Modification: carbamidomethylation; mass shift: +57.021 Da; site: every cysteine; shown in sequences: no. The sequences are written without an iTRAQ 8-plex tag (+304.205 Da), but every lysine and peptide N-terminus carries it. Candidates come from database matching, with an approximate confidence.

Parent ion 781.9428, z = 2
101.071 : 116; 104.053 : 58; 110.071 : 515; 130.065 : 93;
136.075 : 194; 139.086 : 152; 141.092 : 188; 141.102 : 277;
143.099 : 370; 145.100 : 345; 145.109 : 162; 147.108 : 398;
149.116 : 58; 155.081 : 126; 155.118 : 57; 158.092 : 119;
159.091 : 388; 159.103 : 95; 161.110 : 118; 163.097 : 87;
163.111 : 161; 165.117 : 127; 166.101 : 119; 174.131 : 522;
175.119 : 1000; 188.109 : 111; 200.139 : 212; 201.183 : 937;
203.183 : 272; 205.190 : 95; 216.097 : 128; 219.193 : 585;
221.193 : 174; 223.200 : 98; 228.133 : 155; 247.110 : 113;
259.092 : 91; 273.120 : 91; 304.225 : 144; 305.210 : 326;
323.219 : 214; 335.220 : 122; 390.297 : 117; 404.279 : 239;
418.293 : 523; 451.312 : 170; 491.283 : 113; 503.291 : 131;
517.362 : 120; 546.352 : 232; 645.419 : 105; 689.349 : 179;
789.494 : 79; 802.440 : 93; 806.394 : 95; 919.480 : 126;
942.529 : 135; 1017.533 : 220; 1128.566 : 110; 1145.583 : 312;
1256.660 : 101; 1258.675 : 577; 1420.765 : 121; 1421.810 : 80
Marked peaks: y(1) +R (175.119), y(6) (689.349), y(7) +I (802.440), y(9) +SQ (1017.533), y(10) +Q (1145.583), b(1) +L (418.293), b(2) +Q (546.352), y(1)-NH3 (158.092), y(2)-NH3 (273.120), y(10)-NH3 (1128.566), a(1) (390.297), imm Q (101.071), intact tag (305.210)
Ranking:
1) LQSQISQALDR [firm, 98%]
Modified residues: only the fixed ones | Precursor error: -1.3 ppm | Share of listed intensity explained: 25% | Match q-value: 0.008

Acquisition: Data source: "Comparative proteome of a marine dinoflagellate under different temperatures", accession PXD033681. Origin (species): Prorocentrum donghaiense. Recorded for this sample: material: cells; medium: K medium in filtered seawater (30 psu); itraq mix: 19, 22, 25 and 28 °C, two biological replicates each. Digestion was done with trypsin. Setup: Q Exactive, HCD.